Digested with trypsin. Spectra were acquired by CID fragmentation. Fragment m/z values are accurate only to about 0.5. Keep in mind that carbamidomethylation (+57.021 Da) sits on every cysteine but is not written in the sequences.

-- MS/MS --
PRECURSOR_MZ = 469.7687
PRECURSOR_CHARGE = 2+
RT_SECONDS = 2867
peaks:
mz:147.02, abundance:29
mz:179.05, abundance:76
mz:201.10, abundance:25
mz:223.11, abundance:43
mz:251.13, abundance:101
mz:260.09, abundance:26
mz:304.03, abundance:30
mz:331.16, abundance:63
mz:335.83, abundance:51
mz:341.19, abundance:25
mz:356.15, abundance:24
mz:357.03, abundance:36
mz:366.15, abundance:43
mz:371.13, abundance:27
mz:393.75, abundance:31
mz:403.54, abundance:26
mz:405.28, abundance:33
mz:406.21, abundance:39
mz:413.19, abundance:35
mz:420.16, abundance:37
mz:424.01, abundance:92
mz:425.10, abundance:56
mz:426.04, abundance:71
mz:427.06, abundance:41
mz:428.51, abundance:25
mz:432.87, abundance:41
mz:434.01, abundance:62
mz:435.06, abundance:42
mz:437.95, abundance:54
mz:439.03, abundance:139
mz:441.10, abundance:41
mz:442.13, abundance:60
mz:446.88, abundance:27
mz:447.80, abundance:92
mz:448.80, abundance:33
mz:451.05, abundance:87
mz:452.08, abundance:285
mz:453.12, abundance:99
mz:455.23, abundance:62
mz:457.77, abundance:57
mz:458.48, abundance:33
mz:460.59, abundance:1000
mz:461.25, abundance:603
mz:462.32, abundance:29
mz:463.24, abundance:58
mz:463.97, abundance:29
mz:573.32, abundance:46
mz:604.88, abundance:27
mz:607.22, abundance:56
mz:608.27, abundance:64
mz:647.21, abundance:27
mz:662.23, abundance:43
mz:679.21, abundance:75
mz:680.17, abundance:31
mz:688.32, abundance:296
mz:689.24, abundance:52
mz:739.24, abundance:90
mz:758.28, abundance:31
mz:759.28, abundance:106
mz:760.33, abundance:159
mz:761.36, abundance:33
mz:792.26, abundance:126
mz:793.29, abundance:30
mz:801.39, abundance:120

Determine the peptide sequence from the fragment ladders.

Neutral mass 937.523 Da (precursor m/z 469.7687, 2+).

With water plus a proton (19.018) as the starting point, the y ladder from the C-terminus reads:
y1 147.02: +128.00 = K/Q
y2 260.09: +113.07 = L/I
y3 331.16: +71.07 = A
y5 573.32: +242.16 = a gap, perhaps E + L/I, or K/Q + N
y6 688.32: +115.00 = D
y7 801.39: +113.07 = L/I
From the last y ion to the whole peptide (MH+): 137.14 = H

In the b series, reading runs from the N-terminus and begins at a proton (1.007):
b2 251.13: +250.12 = a gap, perhaps H + L/I, or S + Y
b3 366.15: +115.02 = D
b5 608.27: +242.12 = a gap, perhaps E + L/I, or K/Q + N
b6 679.21: +70.94 = A
b7 792.26: +113.05 = L/I
Last b -> MH+ - H2O (whole peptide): 128.26 = K/Q

The steps fix HLD<242.12>AL(K/Q), where a mass stands for residues that they leave open. L is written for L/I.

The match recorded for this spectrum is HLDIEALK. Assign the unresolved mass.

Gap 242.12 -> IE (242.127)
Total: 937.523 Da calculated, 937.523 Da from the precursor.

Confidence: 99%
Matched peaks: 147.02 y1 | 223.11 a2 | 251.13 b2 | 260.09 y2 | 331.16 y3 | 366.15 b3 | 460.59 precursor-H2O^2+ | 573.32 y5 | 608.27 b5 | 679.21 b6 | 680.17 b6 13C | 688.32 y6 | 689.24 y6 13C | 792.26 b7 | 793.29 b7 13C | 801.39 y7